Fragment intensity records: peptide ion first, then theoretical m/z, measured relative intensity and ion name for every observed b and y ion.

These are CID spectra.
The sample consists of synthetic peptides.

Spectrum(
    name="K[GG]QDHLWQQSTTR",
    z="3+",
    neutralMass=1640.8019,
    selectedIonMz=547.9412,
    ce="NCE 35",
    peak_mz=[175.119,189.111,232.627,243.619,276.167,296.656,312.148,360.685,368.690,371.204,377.214,453.725,461.730,464.246,486.231,510.267,525.759,578.797,589.789,592.305,623.290,633.305,636.310,683.829,700.339,720.363,734.352,736.374,906.443,922.453,1019.527,1050.512],
    rel_int=[8.00,2.00,2.00,3.00,9.00,4.00,10.00,10.00,24.00,10.00,28.00,36.01,66.99,75.98,9.00,64.01,91.99,9.00,32.01,100.00,39.99,14.00,38.99,8.00,18.01,75.00,7.00,35.01,20.00,18.99,2.00,5.00],
    assignment=["y1","y3 2+","y4 2+","b3 2+","y2","y5 2+","b4 2+","y6 2+","b5 2+","b2","y3","y7 2+","b6 2+","y4","b3","y8 2+","b7 2+","y9 2+","b8 2+","y5","b4","b9 2+","y10 2+","b10 2+","y11 2+","y6","b11 2+","b5","y7","b6","y8","b7"]
)

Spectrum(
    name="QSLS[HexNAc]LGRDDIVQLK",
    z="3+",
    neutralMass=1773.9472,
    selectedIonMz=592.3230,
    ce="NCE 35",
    peak_mz=[216.098,244.166,260.197,329.182,388.255,473.254,487.324,493.785,522.296,530.767,588.281,600.408,715.435,723.894,780.436,789.399,814.928,823.952,830.462],
    rel_int=[4.00,1.00,7.00,5.00,3.00,4.00,11.00,4.00,100.00,3.00,4.00,30.00,14.00,16.00,66.99,1.00,13.00,15.00,3.00],
    assignment=["b2","y4 2+","y2","b3","y3","b7 2+","y4","y8 2+","y9 2+","b8 2+","b9 2+","y5","y6","y11 2+","y12 2+","b6","b13 2+","y13 2+","y7"]
)

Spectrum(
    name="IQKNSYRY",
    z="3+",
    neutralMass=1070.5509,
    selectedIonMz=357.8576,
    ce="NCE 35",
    peak_mz=[242.150,286.164,294.642,338.182,351.664,415.711,445.746,479.741,484.288,501.246,588.278,702.321],
    rel_int=[15.38,2.56,7.69,7.69,74.37,69.24,5.13,100.00,2.56,7.69,5.13,7.69],
    assignment=["b2","b5 2+","y4 2+","y2","y5 2+","y6 2+","b7 2+","y7 2+","b4","y3","y4","y5"]
)

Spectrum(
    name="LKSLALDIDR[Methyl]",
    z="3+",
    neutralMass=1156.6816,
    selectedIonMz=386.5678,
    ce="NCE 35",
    peak_mz=[189.135,209.126,242.186,257.173,266.640,304.162,313.715,323.182,329.218,358.701,371.229,415.243,417.246,427.771,442.302,458.759,485.284,513.340,522.806,532.273,626.424,645.357,716.394,741.451],
    rel_int=[8.00,13.00,9.00,7.00,28.00,58.98,68.02,37.99,3.00,12.00,79.00,3.00,58.98,10.00,6.00,11.00,3.00,47.00,13.00,100.00,22.00,7.00,2.00,17.00],
    assignment=["y1","y3 2+","b2","b5 2+","y4 2+","y2","b6 2+","y5 2+","b3","y6 2+","b7 2+","y7 2+","y3","b8 2+","b4","y8 2+","b9 2+","b5","y9 2+","y4","b6","y5","y6","b7"]
)

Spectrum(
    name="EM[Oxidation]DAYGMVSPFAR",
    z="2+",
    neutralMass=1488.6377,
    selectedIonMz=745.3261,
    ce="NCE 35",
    peak_mz=[246.156,277.085,338.692,392.112,393.224,404.213,463.149,490.277,514.255,577.309,607.287,626.213,676.378,680.805,683.234,807.418,814.275,864.440,913.343,1000.375,1027.503,1097.428,1098.540,1213.567,1244.496,1315.533,1360.602],
    rel_int=[2.00,1.00,3.00,2.00,2.00,1.00,4.00,52.00,4.00,100.00,1.00,10.00,42.99,17.00,4.00,12.00,9.00,89.01,26.00,15.00,32.01,1.00,4.00,8.00,1.00,3.00,21.00],
    assignment=["y2","b2","y6 2+","b3","y3","y7 2+","b4","y4","y9 2+","y5","y11 2+","b5","y6","y12 2+","b6","y7","b7","y8","b8","b9","y9","b10","y10","y11","b11","b12","y12"]
)

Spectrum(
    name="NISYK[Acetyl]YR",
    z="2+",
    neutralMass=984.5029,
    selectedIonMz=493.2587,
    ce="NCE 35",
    peak_mz=[175.119,228.134,315.166,324.671,338.182,379.695,436.237,478.230,508.288,648.335,671.351,758.383,811.398],
    rel_int=[2.00,31.01,4.00,1.00,3.00,2.00,3.00,2.00,6.00,2.00,11.00,100.00,1.00],
    assignment=["y1","b2","b3","b5 2+","y2","y5 2+","y6 2+","b4","y3","b5","y4","y5","b6"]
)

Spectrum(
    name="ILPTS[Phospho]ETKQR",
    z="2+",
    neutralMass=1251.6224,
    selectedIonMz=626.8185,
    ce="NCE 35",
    peak_mz=[227.175,324.228,425.276,431.272,465.208,513.734,532.320,570.276,661.363,828.361,929.409,1026.462,1078.518],
    rel_int=[3.00,2.00,2.00,2.00,52.98,100.00,3.00,5.00,2.00,2.00,3.00,10.00,1.00],
    assignment=["b2","b3","b4","y3","y7 2+","y8 2+","y4","y9 2+","y5","y6","y7","y8","b9"]
)

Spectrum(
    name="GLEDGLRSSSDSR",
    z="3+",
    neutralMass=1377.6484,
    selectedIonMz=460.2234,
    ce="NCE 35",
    peak_mz=[171.113,262.151,300.155,371.198,377.178,397.691,415.182,454.233,482.744,540.257,559.260,585.288,604.779,638.274],
    rel_int=[9.00,7.00,2.00,6.00,1.00,5.00,3.00,6.00,8.00,15.00,3.00,1.00,100.00,3.00],
    assignment=["b2","y2","b3","b7 2+","y3","y7 2+","b4","y8 2+","y9 2+","y10 2+","b11 2+","b6","y11 2+","y6"]
)

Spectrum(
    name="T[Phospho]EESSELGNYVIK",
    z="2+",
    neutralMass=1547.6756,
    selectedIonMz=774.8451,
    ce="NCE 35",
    peak_mz=[260.197,311.064,359.265,403.742,440.106,468.263,511.779,522.329,527.138,555.295,614.171,619.817,636.372,684.338,693.393,743.213,806.477,856.297,935.520,1022.552,1027.362,1109.584,1190.425,1238.626,1289.493,1367.669,1402.577],
    rel_int=[9.53,1.59,7.94,20.64,6.35,11.11,6.35,12.70,3.18,42.87,39.69,100.00,14.29,6.35,60.31,25.41,31.74,7.94,15.87,12.70,4.76,25.41,3.18,6.35,3.18,3.18,6.35],
    assignment=["y2","b2","y3","y7 2+","b3","y8 2+","y9 2+","y4","b4","y10 2+","b5","y11 2+","y5","y12 2+","y6","b6","y7","b7","y8","y9","b9","y10","b10","y11","b11","y12","b12"]
)

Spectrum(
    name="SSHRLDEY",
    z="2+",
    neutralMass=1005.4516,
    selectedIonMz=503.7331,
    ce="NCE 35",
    peak_mz=[175.071,182.081,311.124,312.130,348.675,413.196,416.701,426.151,460.217,468.231,539.235,581.315,695.336,696.342,825.385,832.395],
    rel_int=[3.00,8.00,3.00,5.00,15.00,100.00,72.02,4.00,13.00,12.00,3.00,9.00,14.00,33.01,16.00,9.00],
    assignment=["b2","y1","y2","b3","b6 2+","b7 2+","y6 2+","y3","y7 2+","b4","y4","b5","y5","b6","b7","y6"]
)